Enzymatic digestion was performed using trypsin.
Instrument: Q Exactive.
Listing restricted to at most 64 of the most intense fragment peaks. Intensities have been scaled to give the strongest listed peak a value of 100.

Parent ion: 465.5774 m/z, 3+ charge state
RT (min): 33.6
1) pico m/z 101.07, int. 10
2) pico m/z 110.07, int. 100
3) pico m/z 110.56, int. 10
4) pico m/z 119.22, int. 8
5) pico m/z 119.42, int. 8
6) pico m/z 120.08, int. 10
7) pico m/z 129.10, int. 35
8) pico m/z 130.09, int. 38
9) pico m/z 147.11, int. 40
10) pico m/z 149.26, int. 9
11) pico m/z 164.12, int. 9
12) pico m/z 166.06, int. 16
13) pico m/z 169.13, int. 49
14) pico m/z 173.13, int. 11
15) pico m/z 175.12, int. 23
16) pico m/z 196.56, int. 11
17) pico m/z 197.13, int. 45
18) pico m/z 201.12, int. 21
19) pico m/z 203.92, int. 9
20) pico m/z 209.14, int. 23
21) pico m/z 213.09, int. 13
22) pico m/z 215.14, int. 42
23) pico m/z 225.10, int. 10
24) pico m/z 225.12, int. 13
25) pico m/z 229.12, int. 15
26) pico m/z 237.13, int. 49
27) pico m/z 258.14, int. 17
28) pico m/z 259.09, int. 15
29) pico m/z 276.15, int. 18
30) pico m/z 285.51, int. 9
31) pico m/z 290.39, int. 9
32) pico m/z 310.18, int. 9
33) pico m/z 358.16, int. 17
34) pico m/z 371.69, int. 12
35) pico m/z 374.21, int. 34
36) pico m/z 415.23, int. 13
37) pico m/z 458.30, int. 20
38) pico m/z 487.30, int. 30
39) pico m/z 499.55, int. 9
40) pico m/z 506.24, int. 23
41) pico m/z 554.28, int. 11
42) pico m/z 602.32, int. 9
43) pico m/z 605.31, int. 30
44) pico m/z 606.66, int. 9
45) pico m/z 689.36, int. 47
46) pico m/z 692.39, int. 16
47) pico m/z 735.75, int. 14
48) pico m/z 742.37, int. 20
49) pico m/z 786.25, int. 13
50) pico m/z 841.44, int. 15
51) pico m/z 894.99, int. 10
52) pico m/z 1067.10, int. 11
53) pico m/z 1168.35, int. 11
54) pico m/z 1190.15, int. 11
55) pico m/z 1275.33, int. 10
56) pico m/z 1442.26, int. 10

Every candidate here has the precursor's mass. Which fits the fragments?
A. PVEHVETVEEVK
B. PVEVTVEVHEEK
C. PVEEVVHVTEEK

PVEEVVHVTEEK, choice C. b and y ions matched to peaks: 2 for A, 3 for B and 9 for C.

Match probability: 99%
Interpreted peaks:
ion	m/z
y(1)	147.11
y(2)	276.15
y(4)	506.24
y(5)	605.31
y(6)	742.37
y(6)++	371.69
y(7)	841.44
b(2)	197.13
b(5)	554.28
y(1)-H2O	129.10
y(1)-NH3	130.09
y(2)-H2O	258.14
a(2)	169.13
VEE internal	358.16
H immonium	110.07